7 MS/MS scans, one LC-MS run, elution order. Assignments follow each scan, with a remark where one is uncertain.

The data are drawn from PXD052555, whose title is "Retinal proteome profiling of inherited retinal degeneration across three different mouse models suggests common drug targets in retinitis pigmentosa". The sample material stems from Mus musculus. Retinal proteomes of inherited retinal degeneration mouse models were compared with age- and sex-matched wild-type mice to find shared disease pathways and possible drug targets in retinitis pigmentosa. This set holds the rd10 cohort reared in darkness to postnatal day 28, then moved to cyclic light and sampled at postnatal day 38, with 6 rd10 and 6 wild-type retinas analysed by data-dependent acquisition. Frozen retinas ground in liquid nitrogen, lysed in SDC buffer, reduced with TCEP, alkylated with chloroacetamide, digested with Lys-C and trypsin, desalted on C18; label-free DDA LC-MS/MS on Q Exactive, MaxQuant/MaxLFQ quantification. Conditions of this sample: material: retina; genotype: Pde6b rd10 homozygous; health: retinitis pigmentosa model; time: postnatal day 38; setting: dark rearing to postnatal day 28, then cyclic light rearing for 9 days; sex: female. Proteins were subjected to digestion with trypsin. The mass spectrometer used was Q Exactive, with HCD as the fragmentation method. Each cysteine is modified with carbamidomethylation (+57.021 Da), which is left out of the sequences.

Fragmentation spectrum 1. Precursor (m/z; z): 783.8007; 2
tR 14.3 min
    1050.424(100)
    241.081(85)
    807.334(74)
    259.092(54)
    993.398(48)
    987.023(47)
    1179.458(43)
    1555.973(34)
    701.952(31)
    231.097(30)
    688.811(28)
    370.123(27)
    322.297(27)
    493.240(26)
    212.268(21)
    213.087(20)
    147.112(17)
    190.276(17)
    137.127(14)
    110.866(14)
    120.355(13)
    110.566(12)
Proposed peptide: EEEEGGEGEEEDTK 90%
PTMs: none
Cleavages seen: 6 of 13
Observed mass: 1565.587 Da
Peaks accounted for: 147.112 (y1), 231.097 (a2), 241.081 (b2-H2O), 259.092 (b2), 370.123 (b3-H2O), 807.334 (y7), 993.398 (y9), 1050.424 (y10), 1179.458 (y11)

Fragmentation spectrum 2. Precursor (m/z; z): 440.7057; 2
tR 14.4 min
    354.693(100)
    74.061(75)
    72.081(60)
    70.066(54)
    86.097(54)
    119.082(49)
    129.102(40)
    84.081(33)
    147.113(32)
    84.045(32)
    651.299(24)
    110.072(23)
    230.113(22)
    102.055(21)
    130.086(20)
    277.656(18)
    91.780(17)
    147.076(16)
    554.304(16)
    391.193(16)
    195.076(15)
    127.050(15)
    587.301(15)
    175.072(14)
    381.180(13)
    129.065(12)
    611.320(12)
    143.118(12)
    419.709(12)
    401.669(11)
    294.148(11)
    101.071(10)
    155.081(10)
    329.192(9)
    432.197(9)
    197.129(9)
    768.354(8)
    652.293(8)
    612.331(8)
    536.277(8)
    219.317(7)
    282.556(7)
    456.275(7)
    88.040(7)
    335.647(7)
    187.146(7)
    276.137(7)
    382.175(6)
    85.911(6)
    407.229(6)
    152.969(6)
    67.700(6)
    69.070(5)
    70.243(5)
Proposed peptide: TQDELM[+15.9949]K 99%
PTMs: oxidation on M6
Cleavages seen: 5 of 6
Observed mass: 879.397 Da
Peaks accounted for: 74.061 (a1), 84.045 (immonium E-H2O), 84.081 (immonium K-NH3), 86.097 (immonium L/I), 88.040 (immonium D), 101.071 (immonium Q), 102.055 (immonium E), 129.102 (y1-H2O), 130.086 (y1-NH3), 147.113 (y1), 230.113 (b2), 276.137 (y2-H2O), 294.148 (y2), 381.180 (y6-H2O++), 407.229 (y3), 432.197 (parent-NH3++), 536.277 (y4), 587.301 (y5-CH4SO), 651.299 (y5)

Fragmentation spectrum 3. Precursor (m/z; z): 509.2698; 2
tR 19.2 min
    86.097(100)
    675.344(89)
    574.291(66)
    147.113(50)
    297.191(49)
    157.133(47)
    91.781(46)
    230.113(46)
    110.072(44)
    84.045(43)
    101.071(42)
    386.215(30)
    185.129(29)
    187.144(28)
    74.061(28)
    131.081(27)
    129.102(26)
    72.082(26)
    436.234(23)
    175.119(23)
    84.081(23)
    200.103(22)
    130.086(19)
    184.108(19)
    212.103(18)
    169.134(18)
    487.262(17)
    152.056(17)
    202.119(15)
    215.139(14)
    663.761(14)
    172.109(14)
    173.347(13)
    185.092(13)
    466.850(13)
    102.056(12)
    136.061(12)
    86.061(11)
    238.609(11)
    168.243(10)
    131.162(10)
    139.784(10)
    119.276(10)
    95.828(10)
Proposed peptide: AGTITSTPNR 99%
PTMs: none
Cleavages seen: 6 of 9
Observed mass: 1016.525 Da
Peaks accounted for: 74.061 (immonium T), 86.097 (immonium L/I), 101.071 (a2), 175.119 (y1), 202.119 (a3), 212.103 (b3-H2O), 230.113 (b3), 386.215 (y3), 436.234 (y8-H2O++), 487.262 (y4), 574.291 (y5), 675.344 (y6)

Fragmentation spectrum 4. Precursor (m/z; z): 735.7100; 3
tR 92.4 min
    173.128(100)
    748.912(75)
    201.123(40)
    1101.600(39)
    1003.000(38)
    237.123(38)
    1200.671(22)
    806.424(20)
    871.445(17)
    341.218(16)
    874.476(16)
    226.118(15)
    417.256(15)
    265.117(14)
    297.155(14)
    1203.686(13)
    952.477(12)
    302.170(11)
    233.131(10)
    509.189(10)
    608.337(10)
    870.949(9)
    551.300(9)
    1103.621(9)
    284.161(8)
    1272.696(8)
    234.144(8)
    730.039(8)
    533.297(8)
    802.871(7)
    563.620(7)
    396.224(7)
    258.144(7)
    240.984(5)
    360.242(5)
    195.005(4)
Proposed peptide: TVTYEDPQAVGGLASALDNRK 90%
PTMs: none
Cleavages seen: 9 of 20
Observed mass: 2204.108 Da
Peaks accounted for: 173.128 (a2), 201.123 (b2), 226.118 (int. PQ), 237.123 (int. TY-CO), 265.117 (int. TY), 284.161 (b3-H2O), 297.155 (int. PQA), 302.170 (b3), 396.224 (int. PQAV), 417.256 (y3), 509.189 (int. TYED), 551.300 (y11++), 730.039 (parent-NH3+++), 748.912 (y15++), 806.424 (y16++), 870.949 (y17++), 871.445 (y17++ 13C), 874.476 (y8), 952.477 (y18++), 1003.000 (y19++), 1101.600 (y11), 1200.671 (y12)

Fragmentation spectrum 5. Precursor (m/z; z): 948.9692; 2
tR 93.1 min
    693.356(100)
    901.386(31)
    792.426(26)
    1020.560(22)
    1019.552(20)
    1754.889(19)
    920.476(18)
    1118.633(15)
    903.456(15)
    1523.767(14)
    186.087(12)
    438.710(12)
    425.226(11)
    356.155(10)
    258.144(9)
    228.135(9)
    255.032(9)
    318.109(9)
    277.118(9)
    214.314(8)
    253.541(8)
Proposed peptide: NASTFEEVVQVPSAYQK 90%
PTMs: none
Cleavages seen: 6 of 16
Observed mass: 1895.924 Da
Peaks accounted for: 186.087 (b2), 228.135 (int. VQ), 258.144 (y2-NH3), 277.118 (int. FE), 356.155 (b4-H2O), 693.356 (y6), 792.426 (y7), 903.456 (y8-NH3), 920.476 (y8), 1019.552 (y9), 1020.560 (y9 13C), 1523.767 (y13)

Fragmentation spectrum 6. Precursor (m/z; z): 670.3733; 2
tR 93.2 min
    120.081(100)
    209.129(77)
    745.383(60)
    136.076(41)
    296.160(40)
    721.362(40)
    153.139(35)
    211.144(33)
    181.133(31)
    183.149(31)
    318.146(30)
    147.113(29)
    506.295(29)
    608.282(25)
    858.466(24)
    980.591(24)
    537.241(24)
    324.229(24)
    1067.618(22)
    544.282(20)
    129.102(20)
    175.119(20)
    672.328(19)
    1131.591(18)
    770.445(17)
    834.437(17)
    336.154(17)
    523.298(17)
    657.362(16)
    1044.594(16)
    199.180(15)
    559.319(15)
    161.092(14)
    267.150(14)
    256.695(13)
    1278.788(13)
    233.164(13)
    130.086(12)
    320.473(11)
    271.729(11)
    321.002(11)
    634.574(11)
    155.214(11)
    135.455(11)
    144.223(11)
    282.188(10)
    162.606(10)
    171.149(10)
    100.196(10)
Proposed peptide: KTLYLQMSSLR 90%
PTMs: none
Cleavages seen: 3 of 10
Observed mass: 1338.732 Da
Peaks accounted for: 136.076 (immonium Y), 175.119 (y1), 506.295 (b4), 721.362 (y6), 834.437 (y7)

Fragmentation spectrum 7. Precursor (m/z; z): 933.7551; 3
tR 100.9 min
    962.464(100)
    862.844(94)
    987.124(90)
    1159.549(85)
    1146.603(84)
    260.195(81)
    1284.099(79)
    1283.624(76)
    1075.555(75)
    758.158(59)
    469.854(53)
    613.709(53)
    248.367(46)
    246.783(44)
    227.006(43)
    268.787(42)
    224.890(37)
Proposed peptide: SM[+15.9949]DFEEAERSEPTQALELTEDDIK 60%
Observed mass: 2798.243 Da
Peaks accounted for: 260.195 (y2), 862.844 (b15++), 962.464 (y8), 1075.555 (y9), 1146.603 (y10)